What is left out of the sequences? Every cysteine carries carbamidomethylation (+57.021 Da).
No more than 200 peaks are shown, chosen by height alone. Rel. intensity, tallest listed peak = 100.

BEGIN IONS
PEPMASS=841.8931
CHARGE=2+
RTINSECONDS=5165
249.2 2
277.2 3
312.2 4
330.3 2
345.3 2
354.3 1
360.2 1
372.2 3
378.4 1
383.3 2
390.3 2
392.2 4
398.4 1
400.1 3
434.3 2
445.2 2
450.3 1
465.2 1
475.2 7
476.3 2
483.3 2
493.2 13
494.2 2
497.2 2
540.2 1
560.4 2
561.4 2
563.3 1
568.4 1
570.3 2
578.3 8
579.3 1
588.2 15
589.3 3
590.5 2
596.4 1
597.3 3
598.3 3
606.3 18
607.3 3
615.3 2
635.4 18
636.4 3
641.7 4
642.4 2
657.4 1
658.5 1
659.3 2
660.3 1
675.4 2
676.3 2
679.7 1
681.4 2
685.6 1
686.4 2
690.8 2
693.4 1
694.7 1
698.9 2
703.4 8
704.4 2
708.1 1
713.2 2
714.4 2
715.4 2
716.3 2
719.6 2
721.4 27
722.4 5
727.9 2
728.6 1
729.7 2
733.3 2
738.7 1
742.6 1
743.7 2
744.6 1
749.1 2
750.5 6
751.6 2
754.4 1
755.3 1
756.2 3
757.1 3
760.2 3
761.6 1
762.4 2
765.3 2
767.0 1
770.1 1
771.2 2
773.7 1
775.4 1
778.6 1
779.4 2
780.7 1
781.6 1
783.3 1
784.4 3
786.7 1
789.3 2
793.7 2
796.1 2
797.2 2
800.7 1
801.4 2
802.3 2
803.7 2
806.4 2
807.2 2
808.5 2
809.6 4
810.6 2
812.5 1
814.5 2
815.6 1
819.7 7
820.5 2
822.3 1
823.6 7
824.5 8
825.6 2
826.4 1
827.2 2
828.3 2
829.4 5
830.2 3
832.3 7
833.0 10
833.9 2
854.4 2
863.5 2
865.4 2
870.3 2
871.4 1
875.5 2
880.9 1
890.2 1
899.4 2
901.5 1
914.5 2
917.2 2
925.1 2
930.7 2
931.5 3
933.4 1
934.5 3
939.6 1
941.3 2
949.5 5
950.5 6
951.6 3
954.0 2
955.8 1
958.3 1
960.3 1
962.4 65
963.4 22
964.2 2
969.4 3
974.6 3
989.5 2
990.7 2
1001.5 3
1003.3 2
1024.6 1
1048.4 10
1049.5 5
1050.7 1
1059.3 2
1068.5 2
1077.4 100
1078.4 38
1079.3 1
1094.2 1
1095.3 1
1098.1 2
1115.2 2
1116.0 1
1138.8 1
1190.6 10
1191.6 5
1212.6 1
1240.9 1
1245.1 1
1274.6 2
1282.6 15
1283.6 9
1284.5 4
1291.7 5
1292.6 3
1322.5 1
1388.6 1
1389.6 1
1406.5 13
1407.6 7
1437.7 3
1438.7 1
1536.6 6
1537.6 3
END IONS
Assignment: YIDTIDPDDPEYVK [99%]
Modified residues: none; Chemical formula: C76H111N15O28; Theoretical neutral mass: 1681.7723 Da; Precursor mass error: -0.4 ppm; Intensity explained: 55%; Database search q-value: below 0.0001; Neutral mass: 1681.772 Da; Stretches of unproven order: Y1-I2, P10-Y12
Marked peaks:
277.2	b2
475.2	b4-H2O
476.3	b4-H2O+i
493.2	b4
494.2	b4+i
578.3	a5
588.2	b5-H2O
589.3	b5-H2O+i
606.3	b5
607.3	b5+i
635.4	y5
636.4	y5+i
721.4	b6
722.4	b6+i
750.5	y6
751.6	y6+i
833.0	precursor-H2O(2+)
865.4	y7
962.4	y8
963.4	y8+i
1048.4	b9
1049.5	b9+i
1077.4	y9
1078.4	y9+i
1190.6	y10
1191.6	y10+i
1291.7	y11
1292.6	y11+i
1406.5	y12
1407.6	y12+i
1437.7	b12
1438.7	b12+i
1536.6	b13
1537.6	b13+i

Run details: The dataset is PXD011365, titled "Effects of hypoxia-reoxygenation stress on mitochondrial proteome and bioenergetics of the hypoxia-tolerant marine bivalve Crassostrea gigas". The sample was obtained from Magallana gigas. Recorded for this sample: material: gill mitochondria; extract: phosphoprotein-enriched mitochondrial proteins. The digesting enzyme was trypsin. Fragment ions were generated by CID. Fragment masses are of low resolution, good to about 0.5 m/z.